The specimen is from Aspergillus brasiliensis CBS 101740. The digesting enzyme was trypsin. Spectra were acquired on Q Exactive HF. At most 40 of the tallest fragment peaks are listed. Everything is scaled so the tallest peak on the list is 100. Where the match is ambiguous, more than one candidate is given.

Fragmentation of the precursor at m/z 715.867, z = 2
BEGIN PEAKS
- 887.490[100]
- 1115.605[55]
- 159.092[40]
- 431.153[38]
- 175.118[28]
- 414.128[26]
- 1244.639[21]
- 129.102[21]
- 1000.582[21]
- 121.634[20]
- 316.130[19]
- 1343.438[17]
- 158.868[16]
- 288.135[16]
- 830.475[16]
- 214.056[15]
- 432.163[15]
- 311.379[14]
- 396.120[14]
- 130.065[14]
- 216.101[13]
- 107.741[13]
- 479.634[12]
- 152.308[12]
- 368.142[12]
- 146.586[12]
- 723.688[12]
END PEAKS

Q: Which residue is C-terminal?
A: Arginine, R.

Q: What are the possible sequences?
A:
1. WEDIGGLEEVKR - 99%

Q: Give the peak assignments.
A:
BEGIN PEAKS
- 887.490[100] [y8]
- 1115.605[55] [y10]
- 159.092[40] [imm W]
- 431.153[38] [b3]
- 175.118[28] [y1]
- 414.128[26] [?]
- 1244.639[21] [y11]
- 129.102[21] [?]
- 1000.582[21] [y9]
- 121.634[20] [?]
- 316.130[19] [b2]
- 1343.438[17] [?]
- 158.868[16] [?]
- 288.135[16] [a2]
- 830.475[16] [y7]
- 214.056[15] [?]
- 432.163[15] [?]
- 311.379[14] [?]
- 396.120[14] [?]
- 130.065[14] [?]
- 216.101[13] [?]
- 107.741[13] [?]
- 479.634[12] [?]
- 152.308[12] [?]
- 368.142[12] [?]
- 146.586[12] [?]
- 723.688[12] [?]
END PEAKS

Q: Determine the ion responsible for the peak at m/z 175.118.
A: The ion at m/z 175.118 is y1, corresponding to the last residue (R), charge 1+.

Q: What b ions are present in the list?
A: b2 and b3.